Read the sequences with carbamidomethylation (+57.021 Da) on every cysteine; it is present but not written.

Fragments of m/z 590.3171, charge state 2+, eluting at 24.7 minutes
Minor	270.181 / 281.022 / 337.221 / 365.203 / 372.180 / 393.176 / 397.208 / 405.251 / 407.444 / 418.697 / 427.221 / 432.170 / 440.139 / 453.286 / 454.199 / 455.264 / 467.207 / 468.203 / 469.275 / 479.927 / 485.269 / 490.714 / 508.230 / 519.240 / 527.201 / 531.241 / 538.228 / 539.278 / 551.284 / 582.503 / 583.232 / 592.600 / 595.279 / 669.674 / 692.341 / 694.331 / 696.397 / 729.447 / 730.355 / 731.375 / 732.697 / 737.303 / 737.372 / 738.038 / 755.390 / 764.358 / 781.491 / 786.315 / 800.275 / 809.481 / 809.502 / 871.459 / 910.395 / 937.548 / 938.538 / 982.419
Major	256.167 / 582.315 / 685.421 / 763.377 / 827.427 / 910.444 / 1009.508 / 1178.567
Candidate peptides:
- AVVFAWLMDK - 0.90
PTMs: none
Calculated monoisotopic mass: 1178.6158 Da
Precursor error: +3.3 ppm
Cleavages seen: 5 of 9
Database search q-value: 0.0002
Protein match: Alpha-galactosidase (Amuc_0855, B2UQF3)
Residues: 631-640
Species: Akkermansia muciniphila
Identified fragments:
mz,ion
270.181,b3
393.176,y3
692.341,y5
763.377,y6
910.444,y7
1009.508,y8

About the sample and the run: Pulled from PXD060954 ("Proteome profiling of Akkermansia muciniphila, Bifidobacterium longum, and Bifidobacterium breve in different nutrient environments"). Sample: Akkermansia muciniphila ATCC BAA-835. Experimental condition: strain: ATCC BAA-835; treatment: monoculture; medium: BHI base medium; material: cell pellet; time: 24 h. The sample was digested using trypsin. MS used: timsTOF Pro.